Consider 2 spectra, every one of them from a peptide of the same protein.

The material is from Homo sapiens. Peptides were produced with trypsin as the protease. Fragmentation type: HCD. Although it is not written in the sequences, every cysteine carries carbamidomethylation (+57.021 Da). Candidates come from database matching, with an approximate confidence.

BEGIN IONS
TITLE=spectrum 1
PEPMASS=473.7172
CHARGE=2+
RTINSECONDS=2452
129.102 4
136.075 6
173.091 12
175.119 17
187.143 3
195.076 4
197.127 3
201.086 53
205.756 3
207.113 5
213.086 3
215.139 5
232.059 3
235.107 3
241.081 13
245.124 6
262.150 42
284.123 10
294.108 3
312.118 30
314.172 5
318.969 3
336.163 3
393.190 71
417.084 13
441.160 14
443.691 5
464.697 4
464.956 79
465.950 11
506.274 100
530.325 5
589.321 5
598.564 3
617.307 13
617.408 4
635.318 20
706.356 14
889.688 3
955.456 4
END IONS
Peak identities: {"173.091": "internal-EA-CO", "175.119": "y1", "201.086": "internal-EA", "213.086": "a2", "241.081": "b2", "245.124": "y2-NH3", "262.150": "y2", "284.123": "a3", "294.108": "b3-H2O", "312.118": "b3", "314.172": "internal-AEL", "393.190": "y3", "441.160": "b4", "506.274": "y4", "617.307": "y5-H2O", "635.318": "y5", "706.356": "y6"}
Suggested sequence: (-17.03)-QEAELMSR
Confidence in the match: 0.99

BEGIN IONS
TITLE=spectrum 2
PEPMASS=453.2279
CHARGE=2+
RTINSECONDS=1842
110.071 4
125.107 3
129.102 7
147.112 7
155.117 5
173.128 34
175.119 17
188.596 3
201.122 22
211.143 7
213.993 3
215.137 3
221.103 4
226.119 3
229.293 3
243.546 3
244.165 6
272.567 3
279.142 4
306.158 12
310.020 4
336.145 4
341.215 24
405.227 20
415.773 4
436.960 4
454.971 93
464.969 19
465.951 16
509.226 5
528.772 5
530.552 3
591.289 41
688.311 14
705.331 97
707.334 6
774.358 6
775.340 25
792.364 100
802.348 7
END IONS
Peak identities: {"173.128": "a2", "175.119": "y1", "201.122": "b2", "306.158": "y2", "405.227": "y3", "591.289": "y5", "688.311": "y6-NH3", "705.331": "y6", "774.358": "y7-H2O", "775.340": "y7-NH3", "792.364": "y7"}
Suggested sequence: LSNGEVMR
Confidence in the match: 0.99

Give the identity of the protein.
Multiple PDZ domain protein (MPDZ, O75970).